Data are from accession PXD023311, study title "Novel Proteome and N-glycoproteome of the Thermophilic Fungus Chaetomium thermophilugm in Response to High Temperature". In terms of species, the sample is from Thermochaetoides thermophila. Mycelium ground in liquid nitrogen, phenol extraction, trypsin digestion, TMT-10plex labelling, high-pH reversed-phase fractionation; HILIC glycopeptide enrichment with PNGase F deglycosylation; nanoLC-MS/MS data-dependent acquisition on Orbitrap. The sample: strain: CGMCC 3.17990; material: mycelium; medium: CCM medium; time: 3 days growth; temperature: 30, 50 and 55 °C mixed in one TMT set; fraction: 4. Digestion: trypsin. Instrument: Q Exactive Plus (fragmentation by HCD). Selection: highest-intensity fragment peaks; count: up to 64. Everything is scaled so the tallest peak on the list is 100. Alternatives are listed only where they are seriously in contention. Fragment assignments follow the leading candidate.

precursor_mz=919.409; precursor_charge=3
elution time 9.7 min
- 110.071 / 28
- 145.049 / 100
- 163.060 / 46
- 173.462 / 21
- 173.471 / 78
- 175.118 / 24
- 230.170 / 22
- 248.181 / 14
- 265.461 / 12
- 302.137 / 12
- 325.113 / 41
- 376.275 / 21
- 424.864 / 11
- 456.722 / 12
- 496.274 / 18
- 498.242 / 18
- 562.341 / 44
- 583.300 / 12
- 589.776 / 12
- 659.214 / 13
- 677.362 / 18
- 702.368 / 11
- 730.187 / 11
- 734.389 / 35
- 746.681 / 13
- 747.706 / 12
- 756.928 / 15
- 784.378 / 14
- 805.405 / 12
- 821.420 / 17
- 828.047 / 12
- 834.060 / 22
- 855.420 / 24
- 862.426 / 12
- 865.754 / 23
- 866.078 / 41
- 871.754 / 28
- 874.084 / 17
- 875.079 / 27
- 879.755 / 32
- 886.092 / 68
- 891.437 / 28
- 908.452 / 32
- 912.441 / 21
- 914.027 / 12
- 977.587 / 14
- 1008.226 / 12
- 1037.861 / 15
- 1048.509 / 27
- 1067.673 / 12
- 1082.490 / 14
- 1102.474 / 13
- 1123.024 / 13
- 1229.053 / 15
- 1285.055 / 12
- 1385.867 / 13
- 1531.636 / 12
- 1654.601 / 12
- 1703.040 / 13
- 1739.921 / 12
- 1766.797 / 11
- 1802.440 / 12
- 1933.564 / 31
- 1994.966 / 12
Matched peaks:
110.071,immonium H
230.170,whole tag
376.275,y1
456.722,b8(2+)
496.274,b2
498.242,b9-18(2+)
562.341,y3
583.300,b3
677.362,y4
734.389,y5
784.378,b6
821.420,y6
855.420,b7
891.437,y7-17
908.452,y7
912.441,b8
1048.509,y9-64
Peptide: (+229.16)-EHSGGSAGTSGGGGGN(+0.98)GSGM(+15.99)SSGN(+0.98)GEK(+229.16), probability 70%; else (+229.16)-EHSGGSAGTSGGGGGNGSGM(+15.99)SSGN(+0.98)GEK(+229.16) picked at isotope +1, probability 10%; else another sequence or form, probability 20%
Deamidation and a 13C precursor both add about 1 Da.
Observed mass: 2755.205 Da